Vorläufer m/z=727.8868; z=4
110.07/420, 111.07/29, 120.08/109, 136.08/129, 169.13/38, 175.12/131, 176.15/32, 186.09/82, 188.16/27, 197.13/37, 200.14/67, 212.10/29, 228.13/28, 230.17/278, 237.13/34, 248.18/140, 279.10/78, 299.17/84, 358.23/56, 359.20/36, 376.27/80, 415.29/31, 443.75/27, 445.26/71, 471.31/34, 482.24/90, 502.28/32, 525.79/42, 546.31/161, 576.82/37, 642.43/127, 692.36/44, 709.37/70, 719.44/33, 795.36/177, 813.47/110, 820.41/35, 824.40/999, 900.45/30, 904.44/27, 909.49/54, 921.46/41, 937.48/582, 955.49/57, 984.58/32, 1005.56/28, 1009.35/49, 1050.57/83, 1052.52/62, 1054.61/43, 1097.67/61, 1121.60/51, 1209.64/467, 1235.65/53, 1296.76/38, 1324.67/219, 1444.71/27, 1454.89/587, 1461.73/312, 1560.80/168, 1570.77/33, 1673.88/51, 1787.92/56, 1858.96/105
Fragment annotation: y1 +R at 175.12; y4 +GSY at 482.24; y7 +PSE at 795.36; y8++ +K(tmt) at 576.82; y9 +G at 1209.64; y10 +D at 1324.67; y11 +H at 1461.73; y12 +V at 1560.80; y13 +I at 1673.88; y14 +N at 1787.92; y15 +A at 1858.96; b2 +(tmt)-NT at 445.26; b3 +T at 546.31; b4 +Y at 709.37; b5 +D at 824.40; b6 +L at 937.48; b7 +I at 1050.57; b8 +A at 1121.60; b9 +N at 1235.65; y11-NH3 at 1444.71; a6 at 909.49; int AN at 186.09; int NI-CO at 200.14; int NI at 228.13; int VH at 237.13; int YD at 279.10; int IAN at 299.17; int GK(tmt) at 415.29; imm. H at 110.07; imm. Y at 136.08; whole tag at 230.17
Suggested sequence: (tmt)-NTTYDLIANIVHDGK(tmt)PSEGSYR - high, 99%
Mods: a TMT 6/10/11-plex tag on the N-terminus and a TMT 6/10/11-plex tag on K15
Theoretical neutral mass: 2907.5132 Da
Intensity explained: 70%
Bonds covered: 16 of 21
Measured neutral mass: 2907.518 Da
Order not shown by the fragments: N1-T2, P16-E18, G19-Y21

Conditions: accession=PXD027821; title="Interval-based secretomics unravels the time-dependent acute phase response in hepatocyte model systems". The specimen is from Homo sapiens. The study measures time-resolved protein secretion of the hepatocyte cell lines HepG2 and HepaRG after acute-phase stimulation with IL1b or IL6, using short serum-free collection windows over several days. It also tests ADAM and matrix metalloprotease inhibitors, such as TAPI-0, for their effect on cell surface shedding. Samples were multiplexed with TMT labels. Sample conditions: material: secretome (cell culture supernatant). Proteolysis was carried out with trypsin. Measurements were performed with Q Exactive as the instrument.